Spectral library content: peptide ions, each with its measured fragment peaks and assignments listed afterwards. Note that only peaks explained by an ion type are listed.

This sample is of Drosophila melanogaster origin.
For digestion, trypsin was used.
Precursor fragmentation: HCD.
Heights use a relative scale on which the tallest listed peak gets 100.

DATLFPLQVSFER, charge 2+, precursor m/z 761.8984
975.529=100 y8
270.109=73 b3-H2O
120.081=55 imm(F)
288.120=43 b3
175.119=40 y1
339.203=32 internal PLQ
187.072=31 b2
1122.597=31 y9
159.077=21 a2
183.150=18 internal PL-CO
187.145=15 internal TL-CO
765.391=14 y6
211.145=12 internal PL
197.129=11 internal TL-H2O
637.332=11 y5
215.139=11 internal TL
538.263=10 y4
878.476=10 y7
158.093=10 y1-NH3
260.125=6 a3
228.135=6 internal QV
Est. probability: 99%

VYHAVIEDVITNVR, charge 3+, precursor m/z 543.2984
400.198=100 b3
489.278=95 y4
471.235=80 b4
110.072=68 imm(H)
209.103=57 internal HA
175.119=54 y1
602.362=49 y5
216.098=31 internal TN
102.055=29 imm(E)
186.124=27 internal NV-CO
372.166=26 internal YHA
570.303=26 b5
382.187=22 b3-H2O
388.230=21 y3
301.129=21 internal YH
308.172=19 internal HAV
257.161=19 y2-NH3
158.093=16 y1-NH3
274.187=16 y2
181.109=15 internal HA-CO
371.204=15 y3-NH3
443.240=13 a4
214.119=11 internal NV
329.182=11 internal ITN
Est. probability: 99%

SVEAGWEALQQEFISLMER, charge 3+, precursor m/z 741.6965
159.113=100 a2
175.119=90 y1
159.092=81 imm(W)
120.081=72 imm(F)
635.320=59 y5
187.108=49 b2
895.471=28 y7
748.407=25 y6
229.119=24 internal VE
316.151=20 b3
1024.520=20 y8
201.124=18 internal IS
201.088=17 internal EA
548.288=16 y4
173.129=15 internal IS-CO
158.093=15 y1-NH3
435.203=14 y3
316.131=13 internal WE
Est. probability: 99%